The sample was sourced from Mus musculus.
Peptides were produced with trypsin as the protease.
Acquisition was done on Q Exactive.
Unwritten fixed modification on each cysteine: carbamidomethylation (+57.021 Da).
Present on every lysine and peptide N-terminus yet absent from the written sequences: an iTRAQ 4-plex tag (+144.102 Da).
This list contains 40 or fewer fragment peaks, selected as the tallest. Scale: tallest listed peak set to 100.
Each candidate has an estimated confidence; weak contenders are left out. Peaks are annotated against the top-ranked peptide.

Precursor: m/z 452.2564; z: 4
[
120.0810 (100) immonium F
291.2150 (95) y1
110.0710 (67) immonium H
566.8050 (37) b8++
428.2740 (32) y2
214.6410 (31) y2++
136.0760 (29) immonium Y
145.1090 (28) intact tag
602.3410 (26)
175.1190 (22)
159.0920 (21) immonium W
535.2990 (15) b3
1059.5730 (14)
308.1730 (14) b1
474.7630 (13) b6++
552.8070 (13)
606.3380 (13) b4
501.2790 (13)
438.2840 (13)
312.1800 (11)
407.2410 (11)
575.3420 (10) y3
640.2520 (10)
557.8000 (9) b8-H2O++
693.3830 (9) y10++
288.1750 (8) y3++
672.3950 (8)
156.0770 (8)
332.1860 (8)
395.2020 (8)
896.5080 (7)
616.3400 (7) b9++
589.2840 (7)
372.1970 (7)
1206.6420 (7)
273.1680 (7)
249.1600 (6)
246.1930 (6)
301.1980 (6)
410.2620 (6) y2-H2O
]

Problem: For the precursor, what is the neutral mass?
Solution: Using (m/z − 1.00728) × 4, the mass is 1804.996 Da.

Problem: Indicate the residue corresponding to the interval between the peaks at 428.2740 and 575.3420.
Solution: The distance between the peaks is 147.0680, which fits the residue mass of phenylalanine (F), 147.0684.

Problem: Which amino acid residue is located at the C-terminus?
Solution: Lysine (K)

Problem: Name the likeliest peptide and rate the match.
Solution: YLNAWRPSVFHK (prob. 99%)

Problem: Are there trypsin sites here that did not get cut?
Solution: No site was missed.

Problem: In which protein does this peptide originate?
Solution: Tektin-5 (Tekt5, G5E8A8), residues 47 to 58.